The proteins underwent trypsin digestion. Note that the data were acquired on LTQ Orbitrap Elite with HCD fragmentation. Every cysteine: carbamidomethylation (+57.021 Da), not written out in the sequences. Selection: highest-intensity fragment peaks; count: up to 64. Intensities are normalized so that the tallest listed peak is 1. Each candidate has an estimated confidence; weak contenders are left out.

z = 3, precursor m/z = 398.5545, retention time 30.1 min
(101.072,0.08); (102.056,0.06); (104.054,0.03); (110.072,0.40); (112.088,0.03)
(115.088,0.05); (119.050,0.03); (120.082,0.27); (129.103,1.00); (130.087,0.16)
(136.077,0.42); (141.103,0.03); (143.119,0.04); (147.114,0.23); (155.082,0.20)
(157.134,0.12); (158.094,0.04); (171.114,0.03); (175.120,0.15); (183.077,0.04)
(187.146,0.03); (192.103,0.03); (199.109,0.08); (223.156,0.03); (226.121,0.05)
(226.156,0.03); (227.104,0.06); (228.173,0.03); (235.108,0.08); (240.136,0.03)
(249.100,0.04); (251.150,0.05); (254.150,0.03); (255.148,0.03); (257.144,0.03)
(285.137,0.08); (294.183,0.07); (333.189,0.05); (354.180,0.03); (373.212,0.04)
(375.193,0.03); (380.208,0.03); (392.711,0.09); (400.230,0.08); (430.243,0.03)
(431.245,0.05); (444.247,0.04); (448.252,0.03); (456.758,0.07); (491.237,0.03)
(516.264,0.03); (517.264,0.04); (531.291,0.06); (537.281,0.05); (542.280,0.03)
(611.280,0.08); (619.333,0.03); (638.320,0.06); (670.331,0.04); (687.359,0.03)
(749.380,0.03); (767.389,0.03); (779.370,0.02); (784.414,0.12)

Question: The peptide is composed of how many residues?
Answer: A total of 10 residues.

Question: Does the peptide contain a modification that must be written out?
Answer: Yes - cyclisation to pyroglutamate on the N-terminus.

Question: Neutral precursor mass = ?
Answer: 1192.642 Da, calculated as (m/z − 1.00728) × 3.

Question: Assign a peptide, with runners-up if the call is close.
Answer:
  (-17.03)-QAVKPQQHFK	almost certain, 99%

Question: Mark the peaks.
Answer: [(101.072, "imm. Q"), (110.072, "imm. H"), (120.082, "imm. F"), (129.103, "y1-H2O"), (130.087, "y1-NH3"), (147.114, "y1"), (155.082, "a2"), (183.077, "b2"), (254.150, "b5^2"), (294.183, "y2"), (354.180, "int. PQQ"), (392.711, "y6^2"), (431.245, "y3"), (456.758, "y7^2"), (491.237, "int. PQQH"), (542.280, "y4-NH3"), (670.331, "y5-NH3"), (687.359, "y5"), (767.389, "y6-NH3"), (784.414, "y6")]

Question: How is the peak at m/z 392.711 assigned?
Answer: Identity of m/z 392.711: y6^2 - the last 6 residues (PQQHFK), charge 2+.